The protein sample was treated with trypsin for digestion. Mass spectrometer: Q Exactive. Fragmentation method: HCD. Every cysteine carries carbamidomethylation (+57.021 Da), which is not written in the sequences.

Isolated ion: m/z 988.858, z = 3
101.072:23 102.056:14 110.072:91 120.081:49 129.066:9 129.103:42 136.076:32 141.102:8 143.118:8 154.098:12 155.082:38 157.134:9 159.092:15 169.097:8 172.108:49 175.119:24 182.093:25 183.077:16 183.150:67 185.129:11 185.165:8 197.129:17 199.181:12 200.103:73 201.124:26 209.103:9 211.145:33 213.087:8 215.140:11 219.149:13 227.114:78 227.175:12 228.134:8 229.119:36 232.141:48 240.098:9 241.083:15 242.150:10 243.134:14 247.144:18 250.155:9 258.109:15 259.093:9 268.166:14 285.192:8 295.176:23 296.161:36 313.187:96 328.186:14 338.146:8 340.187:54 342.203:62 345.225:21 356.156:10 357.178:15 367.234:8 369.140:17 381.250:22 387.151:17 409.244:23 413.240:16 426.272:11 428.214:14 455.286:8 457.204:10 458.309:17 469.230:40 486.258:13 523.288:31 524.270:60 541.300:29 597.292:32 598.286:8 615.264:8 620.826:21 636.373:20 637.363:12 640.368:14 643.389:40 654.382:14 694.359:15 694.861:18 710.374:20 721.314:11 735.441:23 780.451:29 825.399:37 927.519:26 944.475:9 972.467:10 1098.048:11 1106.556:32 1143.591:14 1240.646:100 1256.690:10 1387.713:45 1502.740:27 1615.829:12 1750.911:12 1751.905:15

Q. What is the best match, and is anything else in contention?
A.
1. QALLDLVPIEEQLDFPSEFHGQLIGR, probability 0.99

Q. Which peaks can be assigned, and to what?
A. y_11 1240.65 | b_3 313.19 | immonium H 110.07 | b_2 200.10 | int(PI-CO) 183.15 | int(LLD) 342.20 | b_5-NH3 524.27 | int(PIE) 340.19 | immonium F 120.08 | a_2 172.11 | y_2 232.14 | y_12 1387.71 | y_6 643.39 | int(PIEE) 469.23 | b_3-NH3 296.16 | int(LD) 229.12 | int(PI) 211.15 | int(PIEEQ) 597.29 | y_19(2+) 1106.56 | b_5-H2O 523.29 | b_5 541.30 | y_7 780.45 | y_13 1502.74 | int(LD-CO) 201.12 | y_8 927.52 | b_2-H2O 182.09 | y_1 175.12 | b_4-NH3 409.24 | b_3-H2O 295.18 | a_1 101.07 | b_7-H2O 735.44 | y_11(2+) 620.83 | y_3 345.23 | b_6-H2O 636.37 | int(PIEEQL) 710.37 | y_12(2+) iso1 694.86 | int(EEQ-H2O) 369.14 | int(VP) 197.13 | int(EEQ) 387.15 | y_4 458.31 | int(ALLD) 413.24 | b_2-NH3 183.08 | int(EQ) 258.11 | int(QLD) 357.18 | int(EE-H2O) 241.08 | y_12(2+) 694.36 | b_6 654.38 | y_10 1143.59 | immonium E 102.06 | int(DLV) 328.19 | int(IE) 243.13 | y_14 1615.83 | b_6-NH3 637.36 | int(LL) 227.18 | int(LL-CO) 199.18 | int(IE-CO) 215.14 | b_4 426.27 | int(AL) 185.13 | y_19-NH3(2+) 1098.05 | int(QL) 242.15 | int(EQ-H2O) 240.10 | int(EE) 259.09 | int(AL-CO) 157.13 | int(LLDL) 455.29 | a_3 285.19